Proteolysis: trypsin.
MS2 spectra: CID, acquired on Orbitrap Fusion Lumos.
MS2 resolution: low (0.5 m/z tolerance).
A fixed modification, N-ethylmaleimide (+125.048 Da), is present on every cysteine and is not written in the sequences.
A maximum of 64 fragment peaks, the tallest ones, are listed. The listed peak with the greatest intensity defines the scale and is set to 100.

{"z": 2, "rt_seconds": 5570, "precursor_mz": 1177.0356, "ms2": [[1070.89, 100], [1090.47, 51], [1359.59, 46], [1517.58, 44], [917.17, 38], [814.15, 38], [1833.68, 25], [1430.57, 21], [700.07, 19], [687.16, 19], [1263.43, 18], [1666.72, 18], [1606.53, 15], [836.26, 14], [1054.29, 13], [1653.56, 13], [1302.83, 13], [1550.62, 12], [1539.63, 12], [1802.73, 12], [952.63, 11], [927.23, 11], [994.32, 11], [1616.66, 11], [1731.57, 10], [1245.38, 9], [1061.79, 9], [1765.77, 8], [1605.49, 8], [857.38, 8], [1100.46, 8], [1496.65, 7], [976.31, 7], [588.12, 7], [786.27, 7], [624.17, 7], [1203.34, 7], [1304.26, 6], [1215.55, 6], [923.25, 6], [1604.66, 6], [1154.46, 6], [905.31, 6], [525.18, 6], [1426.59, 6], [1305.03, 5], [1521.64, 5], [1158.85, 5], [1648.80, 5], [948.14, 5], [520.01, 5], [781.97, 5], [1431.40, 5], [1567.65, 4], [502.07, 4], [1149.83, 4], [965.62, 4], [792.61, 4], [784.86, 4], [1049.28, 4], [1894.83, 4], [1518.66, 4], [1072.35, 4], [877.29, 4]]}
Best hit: ATEFAPGEDMTIYINPSDEPR (confidence 90%)
Modifications: none | Theoretical neutral mass: 2352.0580 Da | Explained intensity: 36% | Backbone bonds with an ion: 9 of 20 | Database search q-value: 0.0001 | Neutral mass: 2352.057 Da
Fragment matches:
mz,ion
1090.47,y9+
917.17,y16++
814.15,y7+
1833.68,y16+
700.07,y6+
1263.43,b12+
1653.56,b15+
1550.62,y13+
1539.63,b14+
952.63,y17++
927.23,y8+
1245.38,b12-H2O+
1203.34,y10+
1426.59,b13+
1521.64,b14-H2O+
520.01,b5+
502.07,b5-H2O+
1049.28,b10+
1072.35,y9-H2O+